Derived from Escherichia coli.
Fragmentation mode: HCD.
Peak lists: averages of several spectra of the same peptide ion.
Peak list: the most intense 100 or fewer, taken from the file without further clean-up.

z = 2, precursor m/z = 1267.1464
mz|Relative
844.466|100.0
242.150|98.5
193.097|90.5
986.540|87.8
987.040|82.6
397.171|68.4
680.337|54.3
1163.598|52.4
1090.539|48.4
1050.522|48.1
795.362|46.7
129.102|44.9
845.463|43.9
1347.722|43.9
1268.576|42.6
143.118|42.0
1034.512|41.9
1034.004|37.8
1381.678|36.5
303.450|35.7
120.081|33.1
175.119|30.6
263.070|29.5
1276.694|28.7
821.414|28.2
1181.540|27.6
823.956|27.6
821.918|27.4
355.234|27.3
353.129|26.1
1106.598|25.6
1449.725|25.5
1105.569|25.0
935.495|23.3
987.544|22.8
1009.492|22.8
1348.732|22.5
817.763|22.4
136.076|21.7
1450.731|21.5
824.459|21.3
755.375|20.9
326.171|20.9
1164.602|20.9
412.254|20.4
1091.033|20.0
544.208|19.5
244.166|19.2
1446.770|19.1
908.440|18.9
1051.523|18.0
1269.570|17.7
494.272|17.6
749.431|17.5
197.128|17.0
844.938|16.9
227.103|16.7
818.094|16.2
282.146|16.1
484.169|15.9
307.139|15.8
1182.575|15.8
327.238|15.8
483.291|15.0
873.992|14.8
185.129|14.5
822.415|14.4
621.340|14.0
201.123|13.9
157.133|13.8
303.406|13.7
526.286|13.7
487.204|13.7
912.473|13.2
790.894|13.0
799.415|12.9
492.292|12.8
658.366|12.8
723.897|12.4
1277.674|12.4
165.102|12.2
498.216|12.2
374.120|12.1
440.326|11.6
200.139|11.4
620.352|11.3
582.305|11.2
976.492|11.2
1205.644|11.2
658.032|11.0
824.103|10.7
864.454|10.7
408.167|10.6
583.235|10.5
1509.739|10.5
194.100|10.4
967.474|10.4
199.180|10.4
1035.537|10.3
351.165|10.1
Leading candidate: EGLDM(+15.99)PEVSLVAILDADKEGFLR, probability 99%
Mods: oxidation on M5
From protein: UvrABC system protein B (uvrB, P0A8F8)
Residues: 508-530
Organism: Escherichia coli
Order not shown by the fragments: E1-M5, P6-V8, S9-L10, G20-L22
Assigned peaks: 120.081 is immonium F | 175.119 is y1 | 282.146 is b3-H2O | 326.171 is internal-PEV | 397.171 is b4-H2O | 492.292 is y4 | 498.216 is b5-CH4SO | 526.286 is internal-PEVSL | 544.208 is b5-H2O | 621.340 is y5 | 723.897 is y13++ | 749.431 is y6 | 823.956 is y15++ | 824.459 is y15++ iso1 | 864.454 is y7 | 935.495 is y8 | 986.540 is y18++ | 987.040 is y18++ iso1 | 987.544 is y18++ iso2 | 1050.522 is y9 | 1051.523 is y9 iso1 | 1163.598 is y10 | 1164.602 is y10 iso1 | 1276.694 is y11 | 1347.722 is y12 | 1348.732 is y12 iso1 | 1446.770 is y13